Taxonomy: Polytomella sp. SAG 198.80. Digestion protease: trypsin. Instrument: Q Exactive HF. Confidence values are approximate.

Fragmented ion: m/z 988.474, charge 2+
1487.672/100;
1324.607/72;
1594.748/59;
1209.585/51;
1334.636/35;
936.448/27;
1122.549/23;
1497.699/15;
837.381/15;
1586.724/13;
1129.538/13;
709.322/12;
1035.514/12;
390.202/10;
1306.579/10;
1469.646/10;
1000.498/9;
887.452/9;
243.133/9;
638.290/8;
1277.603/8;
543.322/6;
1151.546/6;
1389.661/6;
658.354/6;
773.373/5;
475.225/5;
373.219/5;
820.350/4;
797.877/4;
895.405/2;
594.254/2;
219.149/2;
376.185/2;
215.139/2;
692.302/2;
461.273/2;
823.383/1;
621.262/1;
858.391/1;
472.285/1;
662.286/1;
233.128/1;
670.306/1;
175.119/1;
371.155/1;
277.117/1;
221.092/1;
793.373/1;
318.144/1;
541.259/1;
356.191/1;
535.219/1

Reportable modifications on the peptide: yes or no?
Yes, as follows: deamidation on N6.

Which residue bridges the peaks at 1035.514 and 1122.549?
Taking the difference yields 87.035, in agreement with serine (S), residue mass 87.032.

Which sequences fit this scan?
1) IEFVYN(deam)SSVVQAYGNER | almost certain

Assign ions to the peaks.
  175.119 y1
  215.139 a2
  221.092 internal-YG
  243.133 b2
  277.117 internal-EF
  376.185 internal-EFV
  390.202 b3
  475.225 y4
  621.262 y5-NH3
  638.290 y5
  692.302 y6-NH3
  709.322 y6
  820.350 y7-NH3
  837.381 y7
  936.448 y8
  1035.514 y9
  1122.549 y10
  1209.585 y11
  1324.607 y12
  1487.672 y13
  1586.724 y14

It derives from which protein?
Thioredoxin reductase (PPAR00522_LOCUS14287, A0A7S0V3V0, Polytomella parva), residues 207 to 223.

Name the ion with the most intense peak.
The peak at m/z 1487.672 is y13: the last 13 residues (YNSSVVQAYGNER), charge 1+.